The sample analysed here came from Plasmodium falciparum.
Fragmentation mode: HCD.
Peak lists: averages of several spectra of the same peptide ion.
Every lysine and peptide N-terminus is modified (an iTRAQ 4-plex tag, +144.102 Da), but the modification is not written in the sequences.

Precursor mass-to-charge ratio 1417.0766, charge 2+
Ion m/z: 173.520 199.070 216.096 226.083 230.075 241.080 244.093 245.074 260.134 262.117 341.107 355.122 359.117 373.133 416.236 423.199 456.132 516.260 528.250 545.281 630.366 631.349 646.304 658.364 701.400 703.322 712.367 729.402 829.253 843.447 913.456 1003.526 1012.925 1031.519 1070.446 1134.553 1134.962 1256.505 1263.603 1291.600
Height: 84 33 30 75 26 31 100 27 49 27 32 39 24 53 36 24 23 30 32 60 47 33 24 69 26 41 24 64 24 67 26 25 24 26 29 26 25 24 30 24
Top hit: DRELANSTMENFNENDDENEESS
Confidence in the match: 0.99
Modifications: only the fixed ones
Theoretical neutral mass: 2832.1386 Da
Cleavages seen: 13 of 22
Identified fragments: [(244.093, "int(EN)"), (226.083, "int(EN-H2O)"), (658.364, "b4"), (843.447, "b6"), (729.402, "b5"), (545.281, "b3"), (373.133, "int(ENE)"), (260.134, "b1"), (630.366, "a4"), (703.322, "b11++"), (355.122, "int(ENE-H2O)"), (416.236, "b2"), (528.250, "b3-NH3"), (341.107, "int(END-H2O)"), (216.096, "int(EN-CO)"), (1263.603, "a10"), (1070.446, "b17++"), (262.117, "int(NF)"), (245.074, "int(DE)"), (230.075, "int(ND)"), (913.456, "b7-NH3"), (701.400, "a5"), (1031.519, "b8"), (1003.526, "a8"), (1134.962, "b18++"), (1256.505, "b20++"), (359.117, "int(END)"), (1012.925, "b16++"), (712.367, "b5-NH3"), (1291.600, "b10")]